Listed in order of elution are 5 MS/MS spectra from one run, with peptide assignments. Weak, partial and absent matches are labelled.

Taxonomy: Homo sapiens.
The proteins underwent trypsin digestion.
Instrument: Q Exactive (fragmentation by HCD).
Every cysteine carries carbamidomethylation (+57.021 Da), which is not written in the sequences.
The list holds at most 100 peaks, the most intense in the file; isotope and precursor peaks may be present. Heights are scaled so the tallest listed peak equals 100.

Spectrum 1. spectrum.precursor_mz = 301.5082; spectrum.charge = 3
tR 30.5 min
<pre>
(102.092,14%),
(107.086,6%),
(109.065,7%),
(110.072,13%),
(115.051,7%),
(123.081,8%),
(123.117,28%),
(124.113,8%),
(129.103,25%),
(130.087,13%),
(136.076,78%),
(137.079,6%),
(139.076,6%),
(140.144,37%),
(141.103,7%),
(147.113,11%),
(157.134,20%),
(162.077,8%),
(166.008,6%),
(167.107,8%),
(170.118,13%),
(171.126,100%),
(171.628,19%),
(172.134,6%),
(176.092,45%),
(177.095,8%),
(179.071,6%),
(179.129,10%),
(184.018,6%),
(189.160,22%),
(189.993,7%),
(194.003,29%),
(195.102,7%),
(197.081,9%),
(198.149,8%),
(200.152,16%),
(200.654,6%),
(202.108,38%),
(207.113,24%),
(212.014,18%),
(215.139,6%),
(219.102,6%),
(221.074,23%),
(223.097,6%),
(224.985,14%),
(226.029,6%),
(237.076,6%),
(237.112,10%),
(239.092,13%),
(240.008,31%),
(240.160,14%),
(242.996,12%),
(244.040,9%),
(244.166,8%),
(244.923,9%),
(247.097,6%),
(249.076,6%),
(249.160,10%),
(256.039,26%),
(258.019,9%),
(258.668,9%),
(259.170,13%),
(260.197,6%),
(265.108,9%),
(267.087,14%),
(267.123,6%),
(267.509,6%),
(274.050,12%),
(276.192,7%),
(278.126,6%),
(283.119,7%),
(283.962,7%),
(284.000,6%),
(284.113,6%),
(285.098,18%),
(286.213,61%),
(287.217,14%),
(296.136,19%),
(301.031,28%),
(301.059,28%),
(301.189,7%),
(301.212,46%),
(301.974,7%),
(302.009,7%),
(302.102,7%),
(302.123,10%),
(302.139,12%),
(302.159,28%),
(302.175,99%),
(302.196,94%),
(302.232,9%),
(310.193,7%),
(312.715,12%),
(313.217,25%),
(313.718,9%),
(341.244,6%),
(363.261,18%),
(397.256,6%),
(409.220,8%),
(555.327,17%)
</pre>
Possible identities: unknown

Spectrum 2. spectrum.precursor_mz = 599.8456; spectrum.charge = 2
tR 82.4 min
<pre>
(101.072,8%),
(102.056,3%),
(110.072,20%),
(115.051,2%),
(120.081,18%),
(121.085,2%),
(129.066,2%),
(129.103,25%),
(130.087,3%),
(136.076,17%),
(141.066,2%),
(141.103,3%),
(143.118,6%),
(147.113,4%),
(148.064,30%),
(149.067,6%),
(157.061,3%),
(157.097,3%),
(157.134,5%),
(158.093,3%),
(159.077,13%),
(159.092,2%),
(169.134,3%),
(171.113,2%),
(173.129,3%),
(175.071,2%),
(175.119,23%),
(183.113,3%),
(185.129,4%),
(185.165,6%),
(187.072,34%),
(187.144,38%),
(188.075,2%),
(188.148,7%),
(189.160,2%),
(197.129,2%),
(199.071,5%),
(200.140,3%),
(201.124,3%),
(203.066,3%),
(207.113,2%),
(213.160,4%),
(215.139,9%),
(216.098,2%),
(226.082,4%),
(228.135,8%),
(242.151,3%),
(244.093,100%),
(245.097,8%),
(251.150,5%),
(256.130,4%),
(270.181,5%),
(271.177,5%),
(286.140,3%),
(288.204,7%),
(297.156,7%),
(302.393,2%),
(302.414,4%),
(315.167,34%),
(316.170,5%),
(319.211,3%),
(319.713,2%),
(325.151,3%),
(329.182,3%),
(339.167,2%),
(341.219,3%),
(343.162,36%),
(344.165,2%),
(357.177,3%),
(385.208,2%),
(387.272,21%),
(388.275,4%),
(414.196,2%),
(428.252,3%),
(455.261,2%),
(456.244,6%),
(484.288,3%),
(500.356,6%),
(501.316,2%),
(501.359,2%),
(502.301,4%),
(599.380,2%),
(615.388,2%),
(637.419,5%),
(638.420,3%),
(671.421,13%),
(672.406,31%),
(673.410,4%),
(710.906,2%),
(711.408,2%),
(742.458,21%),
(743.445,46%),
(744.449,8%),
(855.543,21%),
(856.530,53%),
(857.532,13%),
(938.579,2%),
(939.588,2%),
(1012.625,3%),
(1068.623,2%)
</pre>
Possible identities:
* NEVAIGLLGGQK, probability 45%
* NVEAIGLLGGQK, probability 10%
These differ by one swap of neighbours.
Ion assignments, taking the likeliest candidate: 147.11 -> y1 +K | 502.30 -> y5 | 615.39 -> y6 +L | 672.41 -> y7 +G | 856.53 -> y9 +AI | 244.09 -> b2 +NE | 343.16 -> b3 +V | 414.20 -> b4 +A | 129.10 -> y1-H2O | 130.09 -> y1-NH3 | 938.58 -> y10-NH3 | 226.08 -> b2-H2O | 325.15 -> b3-H2O | 216.10 -> a2 | 315.17 -> a3 | 228.14 -> internal LGG | 242.15 -> internal AIG | 341.22 -> internal VAIG | 101.07 -> Imm-Q | 102.06 -> Imm-E | 245.10 -> b2+i | 316.17 -> a3+i | 344.17 -> b3+i | 673.41 -> y7+i | 857.53 -> y9+i | 939.59 -> y10-NH3+i

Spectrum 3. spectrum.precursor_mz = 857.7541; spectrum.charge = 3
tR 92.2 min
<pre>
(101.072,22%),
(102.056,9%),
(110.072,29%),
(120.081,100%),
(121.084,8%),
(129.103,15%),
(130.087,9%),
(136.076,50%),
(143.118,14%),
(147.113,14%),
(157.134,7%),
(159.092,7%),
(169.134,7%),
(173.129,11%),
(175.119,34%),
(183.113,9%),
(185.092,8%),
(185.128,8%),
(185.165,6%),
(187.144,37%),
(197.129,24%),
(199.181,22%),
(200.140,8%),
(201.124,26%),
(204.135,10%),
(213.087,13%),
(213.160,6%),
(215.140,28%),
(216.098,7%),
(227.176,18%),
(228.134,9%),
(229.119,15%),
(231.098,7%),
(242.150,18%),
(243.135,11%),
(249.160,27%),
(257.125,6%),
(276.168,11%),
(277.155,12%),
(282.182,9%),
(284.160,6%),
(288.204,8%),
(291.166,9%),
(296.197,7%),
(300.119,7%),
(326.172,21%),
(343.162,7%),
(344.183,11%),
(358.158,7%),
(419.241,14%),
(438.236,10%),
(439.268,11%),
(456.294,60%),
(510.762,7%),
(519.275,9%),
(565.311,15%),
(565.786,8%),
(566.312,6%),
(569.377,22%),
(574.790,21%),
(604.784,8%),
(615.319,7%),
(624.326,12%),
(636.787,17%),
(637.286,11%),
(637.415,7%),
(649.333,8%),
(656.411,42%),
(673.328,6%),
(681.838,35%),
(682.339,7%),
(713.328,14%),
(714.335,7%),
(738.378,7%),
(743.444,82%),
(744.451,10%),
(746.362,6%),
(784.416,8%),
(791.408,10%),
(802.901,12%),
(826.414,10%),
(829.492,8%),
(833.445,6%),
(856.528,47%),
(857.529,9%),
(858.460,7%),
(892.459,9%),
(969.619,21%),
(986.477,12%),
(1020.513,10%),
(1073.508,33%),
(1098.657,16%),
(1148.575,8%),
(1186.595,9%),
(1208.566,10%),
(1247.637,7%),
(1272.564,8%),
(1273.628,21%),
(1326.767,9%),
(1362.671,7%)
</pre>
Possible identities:
* LYTTSLATLTSFPDSM[Oxidation]LGAM[Oxidation]FSGK, probability 85%
Modifications: oxidation on M16 and oxidation on M20; Theoretical neutral mass: 2570.2284 Da; Organism: Homo sapiens
Ion assignments: 147.11 -> y1 +K | 204.14 -> y2 +G | 291.17 -> y3 +S | 438.24 -> y4 +F | 713.33 -> y7 +GAM[Oxidation] | 826.41 -> y8 +L | 1272.56 -> y12 | 636.79 -> y12^2 | 277.16 -> b2 +LY | 129.10 -> y1-H2O | 130.09 -> y1-NH3 | 649.33 -> y7-CH4SO | 1208.57 -> y12-CH4SO | 604.78 -> y12-CH4SO^2 | 833.45 -> b8-H2O | 249.16 -> a2 | 120.08 -> Imm-F | 136.08 -> Imm-Y | 121.08 -> Imm-F+i | 637.29 -> y12^2+i | 714.34 -> y7+i

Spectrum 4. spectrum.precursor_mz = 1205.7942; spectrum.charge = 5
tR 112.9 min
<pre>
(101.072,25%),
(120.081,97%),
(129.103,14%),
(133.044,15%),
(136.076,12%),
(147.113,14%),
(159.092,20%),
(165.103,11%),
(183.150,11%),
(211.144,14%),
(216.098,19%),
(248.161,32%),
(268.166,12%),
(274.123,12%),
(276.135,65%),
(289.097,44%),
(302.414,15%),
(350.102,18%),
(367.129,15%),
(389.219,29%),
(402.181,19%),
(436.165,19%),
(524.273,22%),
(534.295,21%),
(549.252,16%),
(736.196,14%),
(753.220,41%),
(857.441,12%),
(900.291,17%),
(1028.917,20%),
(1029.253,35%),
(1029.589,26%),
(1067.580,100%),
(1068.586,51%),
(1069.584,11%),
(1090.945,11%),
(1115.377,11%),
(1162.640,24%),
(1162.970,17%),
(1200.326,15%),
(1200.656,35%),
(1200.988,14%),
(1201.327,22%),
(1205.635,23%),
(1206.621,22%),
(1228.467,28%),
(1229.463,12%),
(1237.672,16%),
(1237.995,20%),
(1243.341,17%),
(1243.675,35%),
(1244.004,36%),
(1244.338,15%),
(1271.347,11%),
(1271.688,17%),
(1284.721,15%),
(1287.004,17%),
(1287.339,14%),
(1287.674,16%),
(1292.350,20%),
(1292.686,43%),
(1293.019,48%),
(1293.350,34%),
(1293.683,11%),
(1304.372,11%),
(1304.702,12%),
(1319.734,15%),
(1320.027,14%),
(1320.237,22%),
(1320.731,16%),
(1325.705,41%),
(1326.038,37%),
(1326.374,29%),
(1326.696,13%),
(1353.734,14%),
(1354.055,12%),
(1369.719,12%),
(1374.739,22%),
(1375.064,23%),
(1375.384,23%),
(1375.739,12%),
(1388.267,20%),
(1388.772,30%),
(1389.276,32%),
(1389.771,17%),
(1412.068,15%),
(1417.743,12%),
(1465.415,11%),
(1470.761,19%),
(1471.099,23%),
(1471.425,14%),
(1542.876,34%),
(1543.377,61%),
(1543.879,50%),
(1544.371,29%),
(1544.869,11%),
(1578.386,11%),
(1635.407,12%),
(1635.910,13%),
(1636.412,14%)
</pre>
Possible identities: no peptide assigned

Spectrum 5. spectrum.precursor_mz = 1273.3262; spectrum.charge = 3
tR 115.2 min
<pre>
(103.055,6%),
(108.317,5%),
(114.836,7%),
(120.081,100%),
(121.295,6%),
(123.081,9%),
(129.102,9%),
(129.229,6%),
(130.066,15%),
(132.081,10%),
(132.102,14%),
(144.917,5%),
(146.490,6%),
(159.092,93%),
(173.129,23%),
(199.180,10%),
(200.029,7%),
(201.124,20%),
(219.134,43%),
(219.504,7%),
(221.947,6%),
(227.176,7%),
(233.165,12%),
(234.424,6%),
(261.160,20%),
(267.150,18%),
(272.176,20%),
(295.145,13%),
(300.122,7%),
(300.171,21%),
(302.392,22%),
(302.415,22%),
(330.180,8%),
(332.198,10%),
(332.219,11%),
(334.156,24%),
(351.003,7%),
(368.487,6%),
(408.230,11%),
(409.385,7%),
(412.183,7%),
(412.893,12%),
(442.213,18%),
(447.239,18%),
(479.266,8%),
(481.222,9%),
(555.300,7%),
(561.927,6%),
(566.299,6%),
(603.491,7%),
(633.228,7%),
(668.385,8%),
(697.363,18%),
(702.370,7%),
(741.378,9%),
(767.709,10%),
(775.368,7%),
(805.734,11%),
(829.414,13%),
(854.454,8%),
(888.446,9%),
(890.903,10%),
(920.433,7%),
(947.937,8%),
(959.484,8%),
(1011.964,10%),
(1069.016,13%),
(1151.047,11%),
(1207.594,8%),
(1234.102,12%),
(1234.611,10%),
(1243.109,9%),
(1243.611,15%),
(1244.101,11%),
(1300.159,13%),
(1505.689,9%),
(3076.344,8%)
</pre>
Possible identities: no peptide assigned